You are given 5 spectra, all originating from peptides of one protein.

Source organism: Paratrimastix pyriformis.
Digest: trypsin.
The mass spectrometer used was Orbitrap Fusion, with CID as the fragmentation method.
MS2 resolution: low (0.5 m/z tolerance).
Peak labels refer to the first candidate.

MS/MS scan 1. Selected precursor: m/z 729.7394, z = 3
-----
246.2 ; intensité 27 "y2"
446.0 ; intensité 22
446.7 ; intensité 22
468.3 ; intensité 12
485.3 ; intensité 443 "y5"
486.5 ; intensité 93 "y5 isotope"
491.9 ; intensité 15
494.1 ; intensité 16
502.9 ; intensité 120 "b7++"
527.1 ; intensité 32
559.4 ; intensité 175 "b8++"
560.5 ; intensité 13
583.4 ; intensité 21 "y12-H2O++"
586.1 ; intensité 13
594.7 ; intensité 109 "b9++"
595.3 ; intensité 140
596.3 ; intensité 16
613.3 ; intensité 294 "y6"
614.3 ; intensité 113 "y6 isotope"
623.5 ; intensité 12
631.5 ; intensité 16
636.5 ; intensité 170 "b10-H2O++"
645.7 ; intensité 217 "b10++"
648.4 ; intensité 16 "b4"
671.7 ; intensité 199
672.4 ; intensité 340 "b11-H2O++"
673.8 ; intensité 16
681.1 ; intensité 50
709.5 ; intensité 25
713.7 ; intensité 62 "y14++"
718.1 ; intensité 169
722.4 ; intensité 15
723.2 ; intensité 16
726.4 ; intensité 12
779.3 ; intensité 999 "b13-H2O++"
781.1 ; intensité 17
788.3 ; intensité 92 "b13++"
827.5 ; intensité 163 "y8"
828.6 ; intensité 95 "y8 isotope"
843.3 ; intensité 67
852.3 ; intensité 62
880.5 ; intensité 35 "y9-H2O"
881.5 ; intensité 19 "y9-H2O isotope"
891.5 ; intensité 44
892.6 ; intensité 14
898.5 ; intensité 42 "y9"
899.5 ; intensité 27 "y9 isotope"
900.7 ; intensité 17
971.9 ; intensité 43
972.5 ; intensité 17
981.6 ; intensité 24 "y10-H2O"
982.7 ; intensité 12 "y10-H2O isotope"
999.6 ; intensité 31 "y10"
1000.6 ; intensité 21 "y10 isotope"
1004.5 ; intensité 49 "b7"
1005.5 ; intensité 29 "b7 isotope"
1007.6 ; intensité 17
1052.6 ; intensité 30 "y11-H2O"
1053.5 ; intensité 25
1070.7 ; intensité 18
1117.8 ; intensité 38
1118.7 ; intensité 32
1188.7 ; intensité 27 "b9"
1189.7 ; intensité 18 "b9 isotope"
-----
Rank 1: [TMT6plex]-SMSLNELLATATLQPAAAR, probability 0.99

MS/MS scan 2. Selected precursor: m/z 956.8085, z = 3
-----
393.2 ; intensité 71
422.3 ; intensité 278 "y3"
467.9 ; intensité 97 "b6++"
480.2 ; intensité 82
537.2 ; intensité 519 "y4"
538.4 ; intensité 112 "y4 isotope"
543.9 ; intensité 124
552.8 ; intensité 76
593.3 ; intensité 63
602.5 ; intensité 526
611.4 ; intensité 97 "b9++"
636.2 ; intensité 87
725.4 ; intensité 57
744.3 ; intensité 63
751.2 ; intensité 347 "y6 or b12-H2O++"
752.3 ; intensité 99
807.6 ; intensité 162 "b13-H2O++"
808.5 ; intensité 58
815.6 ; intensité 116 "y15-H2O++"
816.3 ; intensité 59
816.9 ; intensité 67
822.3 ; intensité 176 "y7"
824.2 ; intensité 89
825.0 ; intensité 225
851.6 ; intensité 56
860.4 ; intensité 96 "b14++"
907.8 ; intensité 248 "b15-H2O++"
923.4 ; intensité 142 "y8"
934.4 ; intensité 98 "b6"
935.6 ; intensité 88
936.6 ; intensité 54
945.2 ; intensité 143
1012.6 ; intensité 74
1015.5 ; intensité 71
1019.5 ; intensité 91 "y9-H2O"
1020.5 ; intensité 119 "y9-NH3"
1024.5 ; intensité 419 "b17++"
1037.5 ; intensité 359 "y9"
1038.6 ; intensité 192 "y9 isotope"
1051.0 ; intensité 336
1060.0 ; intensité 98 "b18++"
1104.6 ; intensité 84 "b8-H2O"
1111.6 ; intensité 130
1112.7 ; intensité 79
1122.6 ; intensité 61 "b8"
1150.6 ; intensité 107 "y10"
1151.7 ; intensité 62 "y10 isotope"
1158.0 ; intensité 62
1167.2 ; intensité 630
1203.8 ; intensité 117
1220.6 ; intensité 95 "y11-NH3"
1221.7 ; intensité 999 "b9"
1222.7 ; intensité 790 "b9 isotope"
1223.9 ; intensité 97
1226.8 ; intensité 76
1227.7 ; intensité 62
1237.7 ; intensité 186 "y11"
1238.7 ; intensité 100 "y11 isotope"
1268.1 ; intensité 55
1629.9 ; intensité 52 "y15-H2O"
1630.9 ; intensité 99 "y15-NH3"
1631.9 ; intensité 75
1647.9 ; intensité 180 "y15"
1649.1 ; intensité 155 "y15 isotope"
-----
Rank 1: [TMT6plex]-ATWSC[Carbamidomethyl]VSTVPLSLSINTADVDSC[Carbamidomethyl]R, probability 0.99

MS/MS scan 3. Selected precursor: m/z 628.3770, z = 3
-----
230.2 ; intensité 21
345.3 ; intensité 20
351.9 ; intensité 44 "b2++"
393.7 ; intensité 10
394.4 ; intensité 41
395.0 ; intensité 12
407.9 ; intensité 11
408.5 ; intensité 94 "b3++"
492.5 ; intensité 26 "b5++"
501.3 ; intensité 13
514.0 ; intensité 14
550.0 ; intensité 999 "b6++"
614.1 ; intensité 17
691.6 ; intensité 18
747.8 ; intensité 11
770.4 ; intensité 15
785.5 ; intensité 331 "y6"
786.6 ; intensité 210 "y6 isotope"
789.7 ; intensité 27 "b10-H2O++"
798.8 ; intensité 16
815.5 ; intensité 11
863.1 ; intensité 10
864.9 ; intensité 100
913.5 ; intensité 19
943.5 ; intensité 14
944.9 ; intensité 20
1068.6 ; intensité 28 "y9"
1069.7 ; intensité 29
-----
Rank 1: [TMT6plex]-DK[TMT6plex]IPADPWLTLR, probability 0.99

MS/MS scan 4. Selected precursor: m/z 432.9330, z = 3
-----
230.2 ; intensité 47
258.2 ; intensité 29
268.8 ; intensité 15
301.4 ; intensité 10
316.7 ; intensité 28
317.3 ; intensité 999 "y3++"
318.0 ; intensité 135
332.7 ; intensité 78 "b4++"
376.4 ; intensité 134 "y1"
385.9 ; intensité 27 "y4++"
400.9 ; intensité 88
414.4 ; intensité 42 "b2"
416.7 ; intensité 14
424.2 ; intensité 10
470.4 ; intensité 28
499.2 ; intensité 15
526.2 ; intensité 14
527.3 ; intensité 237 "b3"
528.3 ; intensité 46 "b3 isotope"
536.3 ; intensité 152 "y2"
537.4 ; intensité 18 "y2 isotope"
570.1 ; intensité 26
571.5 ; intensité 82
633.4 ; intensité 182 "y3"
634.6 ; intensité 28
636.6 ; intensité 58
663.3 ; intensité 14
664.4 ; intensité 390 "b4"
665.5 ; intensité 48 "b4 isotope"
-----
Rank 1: [TMT6plex]-ALIHPC[Carbamidomethyl]K[TMT6plex], probability 0.99

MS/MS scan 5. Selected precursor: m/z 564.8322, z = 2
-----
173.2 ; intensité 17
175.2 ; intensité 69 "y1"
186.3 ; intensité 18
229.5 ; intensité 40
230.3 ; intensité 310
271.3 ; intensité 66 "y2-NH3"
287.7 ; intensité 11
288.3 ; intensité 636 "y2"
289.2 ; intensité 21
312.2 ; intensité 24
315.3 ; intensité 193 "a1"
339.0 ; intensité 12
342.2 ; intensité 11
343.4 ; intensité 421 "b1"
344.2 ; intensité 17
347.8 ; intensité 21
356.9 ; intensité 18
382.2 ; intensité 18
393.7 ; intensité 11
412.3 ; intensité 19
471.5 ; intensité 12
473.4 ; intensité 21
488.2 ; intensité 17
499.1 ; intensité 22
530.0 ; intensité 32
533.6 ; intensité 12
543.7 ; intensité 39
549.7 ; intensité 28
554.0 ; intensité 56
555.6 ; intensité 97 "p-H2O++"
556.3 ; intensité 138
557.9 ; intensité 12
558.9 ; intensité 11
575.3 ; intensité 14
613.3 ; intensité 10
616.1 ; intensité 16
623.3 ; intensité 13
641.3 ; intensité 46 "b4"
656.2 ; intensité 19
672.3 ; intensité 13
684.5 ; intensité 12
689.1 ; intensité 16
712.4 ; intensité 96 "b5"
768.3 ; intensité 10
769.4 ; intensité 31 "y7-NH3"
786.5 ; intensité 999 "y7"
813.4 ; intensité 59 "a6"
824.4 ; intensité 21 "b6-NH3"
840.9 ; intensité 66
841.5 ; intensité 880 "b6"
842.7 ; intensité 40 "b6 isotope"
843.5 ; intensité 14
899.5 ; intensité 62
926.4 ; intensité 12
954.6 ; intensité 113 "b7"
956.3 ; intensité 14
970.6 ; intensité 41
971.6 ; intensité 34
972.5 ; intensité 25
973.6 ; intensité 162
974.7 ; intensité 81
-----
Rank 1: [TMT6plex]-LPNSAELR, probability 0.99

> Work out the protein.
HECT E3 ubiquitin ligase (PAPYR_11101, A0ABQ8U8Q8).